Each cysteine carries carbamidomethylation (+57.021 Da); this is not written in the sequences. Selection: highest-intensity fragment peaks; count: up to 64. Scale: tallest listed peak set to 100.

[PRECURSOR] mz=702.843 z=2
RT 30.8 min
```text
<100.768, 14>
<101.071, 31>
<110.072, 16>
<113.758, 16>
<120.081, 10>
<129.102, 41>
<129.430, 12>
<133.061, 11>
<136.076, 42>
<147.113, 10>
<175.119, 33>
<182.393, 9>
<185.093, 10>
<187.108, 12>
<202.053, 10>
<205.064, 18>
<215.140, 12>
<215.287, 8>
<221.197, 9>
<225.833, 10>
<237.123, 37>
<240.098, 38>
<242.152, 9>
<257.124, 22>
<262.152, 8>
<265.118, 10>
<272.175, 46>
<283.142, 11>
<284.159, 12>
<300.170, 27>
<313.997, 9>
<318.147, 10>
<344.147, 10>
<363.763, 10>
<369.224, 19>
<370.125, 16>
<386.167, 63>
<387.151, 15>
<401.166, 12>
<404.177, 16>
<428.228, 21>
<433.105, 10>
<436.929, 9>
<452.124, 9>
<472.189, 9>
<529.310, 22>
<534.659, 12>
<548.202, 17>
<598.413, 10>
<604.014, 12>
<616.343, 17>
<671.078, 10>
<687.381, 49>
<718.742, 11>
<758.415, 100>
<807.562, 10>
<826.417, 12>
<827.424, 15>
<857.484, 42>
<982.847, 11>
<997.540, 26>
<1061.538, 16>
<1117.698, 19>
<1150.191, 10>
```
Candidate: DDIGM[Oxidation]VAASPVASR
Est. probability: 0.99
Modifications: oxidation on M5 | Elemental formula: C57H97N17O22S | Matched intensity: 32% | Cleavages seen: 9 of 13 | Source protein: ESX-3 secretion system protein EccA3 (eccA3, P9WPI3) | Residues: 15-28 | Protein's organism: Mycobacterium tuberculosis | Observed mass: 1403.671 Da
Ion assignments:
- y_1+, 175.12
- internal VAA, 242.15
- y_2+, 262.15
- internal SPV, 284.16
- internal IGM[Oxidation], 318.15
- b_3+, 344.15
- b_4+, 401.17
- y_5+, 529.31
- b_5+, 548.20
- y_6+, 616.34
- y_7+, 687.38
- y_8+, 758.42
- y_9+, 857.48
- y_11-CH4SO+, 997.54
- y_11+, 1061.54

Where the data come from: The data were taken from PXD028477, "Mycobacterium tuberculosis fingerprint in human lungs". Organisms in this study: Homo sapiens and Mycobacterium tuberculosis H37Rv. The sample: material: exhaled breath condensate; extract: total protein, trypsin digest. Proteins were proteolysed with trypsin. Recorded on Q Exactive HF-X.